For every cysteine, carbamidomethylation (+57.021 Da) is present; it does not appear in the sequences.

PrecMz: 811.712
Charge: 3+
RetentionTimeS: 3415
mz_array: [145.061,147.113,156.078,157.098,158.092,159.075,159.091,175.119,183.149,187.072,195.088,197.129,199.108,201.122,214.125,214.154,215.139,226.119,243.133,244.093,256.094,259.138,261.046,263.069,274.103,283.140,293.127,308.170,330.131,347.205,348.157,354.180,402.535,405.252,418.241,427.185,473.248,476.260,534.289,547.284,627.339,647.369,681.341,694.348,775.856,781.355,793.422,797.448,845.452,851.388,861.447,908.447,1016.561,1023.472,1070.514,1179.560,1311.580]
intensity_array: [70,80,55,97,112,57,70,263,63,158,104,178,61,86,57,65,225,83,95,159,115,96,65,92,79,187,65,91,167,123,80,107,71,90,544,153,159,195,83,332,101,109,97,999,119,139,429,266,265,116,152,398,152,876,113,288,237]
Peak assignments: y6 at 694.348; y9 at 1023.472; y4 at 418.241; y7 at 793.422; y8 at 908.447; y5 at 547.284; y11 at 1179.560; y1 at 175.119; b12 at 1311.580; int(LE-CO) at 215.139; int(VDD) at 330.131; int(GEG) at 244.093; int(GE) at 187.072; b6 at 781.355; y3 at 347.205; int(SGE-H2O) at 256.094; y1-NH3 at 158.092; int(GV) at 157.098; y2-NH3 at 259.138; int(LE) at 243.133; b3 at 405.252; int(SL) at 201.122; b4 at 534.289; int(FEA) at 348.157; int(SGE) at 274.103; int(SG) at 145.061; int(GE-CO) at 159.075
Rank 1: KYLECSSLSGEGVDDVFEAATR
Confidence: high
PTMs: only the fixed ones
Cleavages seen: 13 of 21
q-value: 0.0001
Source protein: GTP-binding protein rho2 (MMYC01_208075, A0A175VTI8)
Protein positions: 160-181
Protein's organism: Madurella mycetomatis
Neutral mass: 2432.114 Da

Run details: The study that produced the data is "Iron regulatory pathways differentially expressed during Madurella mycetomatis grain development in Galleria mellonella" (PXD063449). This one is from Madurella mycetomatis. Digestion enzyme: trypsin. Precursors were fragmented using HCD; instrument: Q Exactive.